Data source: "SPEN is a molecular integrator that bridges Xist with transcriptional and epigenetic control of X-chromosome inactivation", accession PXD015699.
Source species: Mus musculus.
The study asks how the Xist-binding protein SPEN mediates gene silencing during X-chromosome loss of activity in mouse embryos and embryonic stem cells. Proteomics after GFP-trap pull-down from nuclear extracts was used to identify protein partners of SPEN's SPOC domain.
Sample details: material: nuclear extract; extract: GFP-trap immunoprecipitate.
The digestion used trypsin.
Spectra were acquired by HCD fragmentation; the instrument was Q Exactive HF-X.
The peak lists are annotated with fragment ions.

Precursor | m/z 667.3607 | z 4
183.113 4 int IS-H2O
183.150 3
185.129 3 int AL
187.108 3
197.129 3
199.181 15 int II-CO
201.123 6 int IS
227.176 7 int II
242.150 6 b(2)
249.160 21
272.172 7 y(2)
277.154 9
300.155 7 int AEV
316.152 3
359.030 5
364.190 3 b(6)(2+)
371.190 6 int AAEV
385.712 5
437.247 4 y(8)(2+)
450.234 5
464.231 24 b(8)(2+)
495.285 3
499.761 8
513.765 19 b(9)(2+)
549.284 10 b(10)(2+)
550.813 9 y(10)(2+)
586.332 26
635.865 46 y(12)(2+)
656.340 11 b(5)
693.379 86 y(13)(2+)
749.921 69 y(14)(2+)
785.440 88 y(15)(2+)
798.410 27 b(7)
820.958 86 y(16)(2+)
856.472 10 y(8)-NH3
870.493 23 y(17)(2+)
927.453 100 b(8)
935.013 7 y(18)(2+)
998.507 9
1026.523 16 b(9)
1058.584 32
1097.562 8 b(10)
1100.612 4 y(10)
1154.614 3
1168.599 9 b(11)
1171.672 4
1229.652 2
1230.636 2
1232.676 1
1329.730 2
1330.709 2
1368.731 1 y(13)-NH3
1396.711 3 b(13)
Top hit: LQREEAAEVAALDVANIISSTGRPR
Match probability: 98%
Molecular formula: C112H192N36O39
Calculated monoisotopic mass: 2665.4147 Da
Share of listed intensity explained: 83%
Bonds covered: 13 of 24
Organism: Mus musculus